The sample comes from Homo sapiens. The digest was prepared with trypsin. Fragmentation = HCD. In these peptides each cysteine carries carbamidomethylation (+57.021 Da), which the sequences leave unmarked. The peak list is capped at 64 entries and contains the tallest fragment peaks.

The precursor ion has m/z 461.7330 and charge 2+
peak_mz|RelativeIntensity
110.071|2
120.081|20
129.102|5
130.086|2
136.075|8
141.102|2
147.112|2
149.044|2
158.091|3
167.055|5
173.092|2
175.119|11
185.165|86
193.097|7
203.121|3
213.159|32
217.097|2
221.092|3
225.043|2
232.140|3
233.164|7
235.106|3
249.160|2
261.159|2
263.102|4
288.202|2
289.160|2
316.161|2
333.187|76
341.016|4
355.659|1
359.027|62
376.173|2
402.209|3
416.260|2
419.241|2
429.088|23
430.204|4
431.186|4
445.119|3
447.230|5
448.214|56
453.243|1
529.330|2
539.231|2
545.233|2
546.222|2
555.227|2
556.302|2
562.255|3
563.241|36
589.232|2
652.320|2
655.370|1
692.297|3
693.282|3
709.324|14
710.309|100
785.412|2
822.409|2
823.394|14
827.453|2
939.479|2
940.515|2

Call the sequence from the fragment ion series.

Charge 2+ and m/z 461.7330 put the neutral mass of the precursor at 921.451 Da.

Here is the y series, read from the C-terminus and starting from water plus a proton (19.018):
y1 175.119: +156.101 = R
y2 232.140: +57.021 = G
y3 333.187: +101.047 = T
y4 448.214: +115.027 = tentatively D
y5 563.241: +115.027 = D
y6 710.309: +147.068 = F
y7 823.394: +113.085 = L/I
Last y ion to whole peptide (MH+): 99.06 = V

Putting the steps together: VLFD<115.027>TGR. This is not a full sequence. L = Leu or Ile.

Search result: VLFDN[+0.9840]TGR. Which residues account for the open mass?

115.027 = N[+0.9840] (calculated 115.027)
Peptide mass: 921.456 Da (calculated).

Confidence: 0.99
Ions assigned: y6 710.309 | a2 185.165 | y3 333.187 | y4 448.214 | y5 563.241 | b2 213.159 | F immonium 120.081 | y7 823.394 | y1 175.119 | internal LF-CO 233.164 | y4-NH3 431.186 | y4-H2O 430.204 | internal FD 263.102 | internal FD-CO 235.106 | y6-H2O 692.297 | y6-NH3 693.282 | y1-NH3 158.091 | y2 232.140 | internal LF 261.159 | y3-NH3 316.161 | y5-H2O 545.233 | y6++ 355.659